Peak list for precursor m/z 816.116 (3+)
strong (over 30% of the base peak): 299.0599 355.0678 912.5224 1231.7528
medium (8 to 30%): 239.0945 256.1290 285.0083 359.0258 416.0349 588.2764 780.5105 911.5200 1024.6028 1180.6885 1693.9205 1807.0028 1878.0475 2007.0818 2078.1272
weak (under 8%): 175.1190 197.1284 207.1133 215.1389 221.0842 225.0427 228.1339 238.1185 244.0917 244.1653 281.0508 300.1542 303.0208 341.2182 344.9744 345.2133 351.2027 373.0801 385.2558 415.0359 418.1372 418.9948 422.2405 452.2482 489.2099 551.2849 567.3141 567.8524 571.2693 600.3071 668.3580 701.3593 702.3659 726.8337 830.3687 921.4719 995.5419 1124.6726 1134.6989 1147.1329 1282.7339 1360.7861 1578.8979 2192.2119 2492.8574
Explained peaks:
ion	m/z
y1+ +R	175.1190
y3+ +PL	385.2558
y7+	780.5105
y10+ +PEK	1134.6989
y10++	567.8524
y11+ +P	1231.7528
y12+ +E	1360.7861
y14+ +AF	1578.8979
y15+ +D	1693.9205
y16+ +L	1807.0028
y17+ +A	1878.0475
y18+ +E	2007.0818
y19+ +A	2078.1272
b3+ +GPT	256.1290
y18-NH3++	995.5419
b3-H2O+	238.1185
b4-H2O+	351.2027
b5-H2O+	422.2405
b6-H2O+	551.2849
b10-H2O+	921.4719
a3+	228.1339
int ALD	300.1542
int PPEK	452.2482
Suggested sequence: GPTLAEALDAFEPPEKPIGKPLR - almost certain, 99%
Modifications: none; Intensity explained: 37%; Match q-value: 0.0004; Source protein: Elongation factor 1-alpha (ef1a, A0A060HQ54); Taxon: Nitrososphaera viennensis; Residues whose order the peaks leave open: G1-T3, A10-F11, P14-K16, P17-K20, P21-L22

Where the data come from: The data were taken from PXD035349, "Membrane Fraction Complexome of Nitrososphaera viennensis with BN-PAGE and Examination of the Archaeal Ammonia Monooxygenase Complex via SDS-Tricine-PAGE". Sample: Nitrososphaera viennensis EN76. Sample details: strain: EN76; material: membrane fraction; medium: freshwater medium with ammonium chloride and pyruvate; setting: continuous bioreactor culture; extract: n-dodecyl-beta-D-maltoside solubilised membrane proteins, gel bands. Proteolysis: trypsin. Instrument of acquisition: Q Exactive HF. Fragment peaks have been charge-reduced to 1+ wherever their charge could be determined.